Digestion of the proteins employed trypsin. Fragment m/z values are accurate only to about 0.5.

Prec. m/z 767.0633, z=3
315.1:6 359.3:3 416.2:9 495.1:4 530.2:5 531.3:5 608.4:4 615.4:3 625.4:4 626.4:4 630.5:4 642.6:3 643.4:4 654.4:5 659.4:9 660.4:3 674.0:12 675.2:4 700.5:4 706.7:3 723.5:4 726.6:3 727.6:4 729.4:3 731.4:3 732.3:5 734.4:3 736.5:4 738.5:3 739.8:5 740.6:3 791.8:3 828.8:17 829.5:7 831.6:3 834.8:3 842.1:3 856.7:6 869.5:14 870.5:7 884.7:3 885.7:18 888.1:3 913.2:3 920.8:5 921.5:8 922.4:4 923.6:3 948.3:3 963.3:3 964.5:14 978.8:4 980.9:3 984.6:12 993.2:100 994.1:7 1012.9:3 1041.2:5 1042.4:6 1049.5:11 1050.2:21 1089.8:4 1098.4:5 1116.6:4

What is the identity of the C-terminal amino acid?
Arginine, symbol R.

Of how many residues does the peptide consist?
Number of residues: 21.

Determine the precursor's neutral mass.
2298.168 Da, the result of (m/z minus 1.00728) times 3.

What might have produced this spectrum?
NSLGSALYFSFKDPIQDGLAR (near certain)

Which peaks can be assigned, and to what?
m/z 359.3: y3
m/z 416.2: y4
m/z 531.3: y5
m/z 659.4: y6
m/z 869.5: y8
m/z 984.6: y9
m/z 630.5: y11++
m/z 674.0: y12++
m/z 828.8: y14++
m/z 885.7: y15++
m/z 964.5: y17++
m/z 993.2: y18++
m/z 1049.5: y19++
m/z 315.1: b3
m/z 530.2: b6
m/z 643.4: b7
m/z 625.4: b7-H2O
m/z 660.4: y6 13C
m/z 870.5: y8 13C